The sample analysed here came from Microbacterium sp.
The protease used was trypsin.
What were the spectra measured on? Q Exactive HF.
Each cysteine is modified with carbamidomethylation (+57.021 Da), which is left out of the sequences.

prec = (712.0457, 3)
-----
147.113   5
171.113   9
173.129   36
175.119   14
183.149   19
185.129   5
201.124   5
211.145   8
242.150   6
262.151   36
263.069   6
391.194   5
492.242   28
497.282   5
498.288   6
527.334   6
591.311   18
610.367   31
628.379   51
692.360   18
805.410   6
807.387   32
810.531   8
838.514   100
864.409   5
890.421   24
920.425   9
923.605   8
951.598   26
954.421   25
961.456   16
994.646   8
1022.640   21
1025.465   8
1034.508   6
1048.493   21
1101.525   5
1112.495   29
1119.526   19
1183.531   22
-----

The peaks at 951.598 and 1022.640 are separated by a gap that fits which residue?
The two peaks differ by 71.042; this matches alanine (A), residue mass 71.037.

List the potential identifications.
RISVATPLLASAM[Oxidation]DTVTESR
Conf.: 0.99

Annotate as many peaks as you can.
int. VA	171.113
int. IS-CO	173.129
y(1)	175.119
int. PL-CO	183.149
int. LA	185.129
int. IS	201.124
int. PL	211.145
y(2)	262.151
int. M[Oxidation]D	263.069
y(3)	391.194
y(4)	492.242
b(5)	527.334
y(5)	591.311
b(6)-H2O	610.367
b(6)	628.379
y(6)	692.360
y(7)	807.387
b(8)	838.514
y(8)-CH4SO	890.421
a(9)	923.605
b(9)	951.598
y(8)	954.421
y(9)-CH4SO	961.456
a(10)	994.646
b(10)	1022.640
y(9)	1025.465
y(10)-CH4SO	1048.493
y(10)	1112.495
y(11)-CH4SO	1119.526
y(11)	1183.531

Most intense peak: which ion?
m/z 838.514 corresponds to b(8), i.e. the first 8 residues (RISVATPL), charge 1+.